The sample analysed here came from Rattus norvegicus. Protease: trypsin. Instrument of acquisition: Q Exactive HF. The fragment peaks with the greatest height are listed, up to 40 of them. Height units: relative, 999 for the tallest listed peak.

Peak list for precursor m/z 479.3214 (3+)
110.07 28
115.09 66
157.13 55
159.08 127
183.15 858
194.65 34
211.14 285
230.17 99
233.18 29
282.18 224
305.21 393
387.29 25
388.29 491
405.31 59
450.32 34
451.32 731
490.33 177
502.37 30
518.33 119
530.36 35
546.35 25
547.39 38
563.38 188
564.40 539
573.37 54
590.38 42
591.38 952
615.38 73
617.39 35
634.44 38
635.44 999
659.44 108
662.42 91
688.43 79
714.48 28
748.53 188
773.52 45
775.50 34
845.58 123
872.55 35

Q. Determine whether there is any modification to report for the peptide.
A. Yes - a TMTpro tag on K3 and a TMTpro tag on K8.

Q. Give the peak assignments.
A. y1 +K(tmtpro) 451.32; y2 +I 564.40; y3 +A 635.44; y4 +I 748.53; y5 +P 845.58; b2 +TG 159.08; b3 +K(tmtpro) 591.38; b4 +P 688.43; b6 +IA 872.55; y7-NH3(2+) 659.44; b3-H2O 573.37; a3 563.38; internal-PI-CO 183.15; internal-PI 211.14; internal-PIA 282.18; internal-GK(tmtpro) 490.33; internal-K(tmtpro)P-CO 502.37; internal-K(tmtpro)P 530.36; internal-K(tmtpro)PIA 714.48; intact tag 305.21

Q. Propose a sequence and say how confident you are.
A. TGK(tmtpro)PIAIK(tmtpro)
Confidence: 0.99
Alternative assignments: none found

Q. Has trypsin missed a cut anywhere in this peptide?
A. Missed cleavages: none.

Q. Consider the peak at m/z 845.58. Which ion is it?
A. mz=845.58; ion=y5; description=the last 5 residues (PIAIK), charge 1+

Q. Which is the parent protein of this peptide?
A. Cold shock domain-containing protein E1 (Csde1, P18395), residues 79 to 86 (not unique: other genes encoding it, 1).